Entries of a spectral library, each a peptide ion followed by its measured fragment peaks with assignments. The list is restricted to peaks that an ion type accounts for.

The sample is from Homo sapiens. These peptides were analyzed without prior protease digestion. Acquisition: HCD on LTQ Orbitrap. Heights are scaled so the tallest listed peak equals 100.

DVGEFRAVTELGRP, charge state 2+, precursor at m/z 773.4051
```
Masse 112.087 Int. 17 (immonium R-NH3)
Masse 116.070 Int. 39 (y1)
Masse 120.080 Int. 45 (immonium F)
Masse 187.070 Int. 12 (internal-GE)
Masse 187.107 Int. 54 (a2)
Masse 201.123 Int. 13 (internal-VT)
Masse 215.102 Int. 24 (b2)
Masse 255.144 Int. 12 (y2-NH3)
Masse 272.123 Int. 13 (b3)
Masse 442.276 Int. 52 (y4)
Masse 573.323 Int. 100 (y10++)
Masse 666.354 Int. 12 (y12++)
Masse 672.367 Int. 37 (y6)
Masse 764.399 Int. 21 (precursor-H2O++)
Masse 764.889 Int. 45 (precursor-NH3++)
Masse 771.433 Int. 31 (y7)
Masse 842.471 Int. 62 (y8)
Masse 874.433 Int. 13 (b8)
Masse 981.549 Int. 25 (y9-NH3)
Masse 1076.535 Int. 12 (a10)
Masse 1086.524 Int. 14 (b10-H2O)
Masse 1104.526 Int. 66 (b10)
Masse 1128.611 Int. 23 (y10-NH3)
Masse 1199.611 Int. 12 (b11-H2O)
Masse 1217.614 Int. 21 (b11)
Masse 1274.634 Int. 19 (b12)
Masse 1314.673 Int. 23 (y12-NH3)
Masse 1413.713 Int. 12 (b13-NH3)
```
ID confidence: 0.99

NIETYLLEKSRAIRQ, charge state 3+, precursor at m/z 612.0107
```
Masse 136.075 Int. 19 (immonium Y)
Masse 200.139 Int. 68 (a2)
Masse 228.133 Int. 14 (b2)
Masse 357.175 Int. 4 (b3)
Masse 429.765 Int. 5 (y7++)
Masse 494.287 Int. 3 (y8++)
Masse 550.829 Int. 8 (y9++)
Masse 607.372 Int. 13 (y10++)
Masse 688.903 Int. 18 (y11++)
Masse 730.914 Int. 10 (y12-NH3++)
Masse 739.427 Int. 45 (y12++)
Masse 794.942 Int. 15 (y13-H2O++)
Masse 795.440 Int. 21 (y13-NH3++)
Masse 803.948 Int. 100 (y13++)
Masse 860.490 Int. 4 (y14++)
```
ID confidence: 0.99